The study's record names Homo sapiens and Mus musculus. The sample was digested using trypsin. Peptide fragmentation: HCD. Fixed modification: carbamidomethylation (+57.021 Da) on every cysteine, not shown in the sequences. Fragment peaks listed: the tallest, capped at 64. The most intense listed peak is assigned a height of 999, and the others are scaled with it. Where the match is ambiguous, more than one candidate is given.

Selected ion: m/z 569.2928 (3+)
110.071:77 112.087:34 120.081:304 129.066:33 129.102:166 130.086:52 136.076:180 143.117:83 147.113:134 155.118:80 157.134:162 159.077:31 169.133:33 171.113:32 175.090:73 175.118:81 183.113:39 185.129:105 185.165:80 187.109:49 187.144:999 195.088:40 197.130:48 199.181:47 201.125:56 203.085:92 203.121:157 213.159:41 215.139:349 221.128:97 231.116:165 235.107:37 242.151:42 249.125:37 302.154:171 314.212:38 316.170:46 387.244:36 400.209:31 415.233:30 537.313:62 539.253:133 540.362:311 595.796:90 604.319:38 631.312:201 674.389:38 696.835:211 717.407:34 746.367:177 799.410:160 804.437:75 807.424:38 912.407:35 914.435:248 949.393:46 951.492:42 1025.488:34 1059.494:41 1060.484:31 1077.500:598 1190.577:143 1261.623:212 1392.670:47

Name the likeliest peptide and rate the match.
TLVMAIYDFDRFSK
Confidence: very strong, 99%
Alternatives: nothing close

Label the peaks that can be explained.
187.144 [a2], 1077.500 [y8], 215.139 [b2], 120.081 [imm(F)], 914.435 [y7], 1261.623 [y10], 696.835 [y11++], 631.312 [y10++], 136.076 [imm(Y)], 746.367 [y12++], 302.154 [int VMA], 129.102 [y1-H2O], 231.116 [int VM], 157.134 [int AI-CO], 799.410 [y6], 203.121 [int VM-CO], 1190.577 [y9], 147.113 [y1], 539.253 [y8++], 185.129 [int AI], 203.085 [int MA], 595.796 [y9++], 185.165 [int LV-CO], 175.090 [int MA-CO], 537.313 [y4], 130.086 [y1-NH3], 197.130 [b2-H2O], 1392.670 [y11], 316.170 [int MAI], 213.159 [int LV], 1059.494 [y8-H2O], 314.212 [b3], 235.107 [int FS], 112.087 [imm(R-NH3)], 400.209 [y6++], 1060.484 [y8-NH3]

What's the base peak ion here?
The ion a2 accounts for m/z 187.144: the first 2 residues (TL), charge 1+, minus CO.